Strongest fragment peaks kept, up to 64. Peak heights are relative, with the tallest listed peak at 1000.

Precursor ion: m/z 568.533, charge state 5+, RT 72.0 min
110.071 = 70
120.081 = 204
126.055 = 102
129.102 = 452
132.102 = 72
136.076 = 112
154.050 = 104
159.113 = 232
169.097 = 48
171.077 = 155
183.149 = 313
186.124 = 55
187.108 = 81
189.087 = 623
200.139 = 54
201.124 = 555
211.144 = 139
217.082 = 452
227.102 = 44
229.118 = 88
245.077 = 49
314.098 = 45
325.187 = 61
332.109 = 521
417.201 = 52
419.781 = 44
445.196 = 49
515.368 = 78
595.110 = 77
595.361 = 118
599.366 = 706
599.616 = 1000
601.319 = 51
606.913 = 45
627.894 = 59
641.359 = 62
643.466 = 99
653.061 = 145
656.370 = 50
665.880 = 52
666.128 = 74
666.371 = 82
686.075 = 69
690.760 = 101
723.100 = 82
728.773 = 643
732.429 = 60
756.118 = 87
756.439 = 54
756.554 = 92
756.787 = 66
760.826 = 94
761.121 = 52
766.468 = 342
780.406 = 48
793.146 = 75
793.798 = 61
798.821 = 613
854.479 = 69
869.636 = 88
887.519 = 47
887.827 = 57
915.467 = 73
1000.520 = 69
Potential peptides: {"SEDLPLNISREMLQQSKILKVIRK": "very high, 99%"}
Theoretical neutral mass: 2837.6161 Da
Intensity explained: 44%
Bond coverage: 12 of 23
Interpreted peaks: 728.773: y18+++, 189.087: a2, 798.821: y20+++, 332.109: b3, 129.102: y1-H2O, 217.082: b2, 766.468: y19+++, 653.061: y16+++, 690.760: y17+++, 643.466: y5, 756.554: y6, 869.636: y7, 515.368: y4, 325.187: int. PLN, 200.139: y3-NH3++, 417.201: a4, 445.196: b4, 314.098: b3-H2O, 606.913: y10++

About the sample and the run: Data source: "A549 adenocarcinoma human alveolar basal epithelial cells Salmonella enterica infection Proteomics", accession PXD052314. Species listed for the study: Escherichia coli and Homo sapiens. Experimental condition: strain: A549; material: cells. No digest: the peptides were measured without adding a protease. Setup: Orbitrap Exploris 480, HCD.